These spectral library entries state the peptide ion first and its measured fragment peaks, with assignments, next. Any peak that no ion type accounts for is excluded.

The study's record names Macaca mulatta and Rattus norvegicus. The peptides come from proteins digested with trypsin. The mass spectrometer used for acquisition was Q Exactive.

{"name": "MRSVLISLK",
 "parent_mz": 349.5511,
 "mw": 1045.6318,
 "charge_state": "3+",
 "peak_list": [[74.060,10,"y1(2+)"],[84.081,107,"K-NH3 immonium"],[86.097,999,"L/I immonium"],[104.053,57,"M immonium"],[129.102,126,"y1-H2O"],[130.086,134,"y1-NH3"],[147.112,292,"y1"],[173.128,145,"int IS-CO"],[199.179,30,"int LI-CO"],[201.122,67,"int IS"],[227.174,11,"int LI"],[260.196,122,"y2"],[271.122,41,"b2-NH3"],[288.147,44,"b2"],[296.195,30,"int LIS-H2O"],[314.206,14,"int LIS"],[347.186,30,"a3"],[347.227,334,"y3"],[375.180,131,"b3"],[442.299,26,"y4-H2O"],[446.252,217,"a4"],[456.235,25,"b4-H2O"],[460.312,236,"y4"],[474.247,422,"b4"],[559.336,127,"a5"],[573.394,32,"y5"],[587.331,258,"b5"]]}
Reliability: high

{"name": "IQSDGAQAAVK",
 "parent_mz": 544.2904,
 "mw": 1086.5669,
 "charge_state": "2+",
 "peak_list": [[84.045,43,"Q-NH3 immonium"],[84.081,65,"K-NH3 immonium"],[86.097,999,"L/I immonium"],[101.071,38,"Q immonium"],[129.102,187,"y1-H2O"],[147.112,149,"y1"],[225.123,50,"b2-NH3"],[242.149,190,"b2"],[317.219,40,"y3"],[370.209,38,"int QAAV"],[388.254,54,"y4"],[478.744,39,"y10-H2O(2+)"],[587.354,45,"y6"],[644.366,58,"y7"],[759.395,67,"y8"],[846.429,454,"y9"],[957.459,50,"y10-NH3"],[974.493,41,"y10"]]}
Reliability: high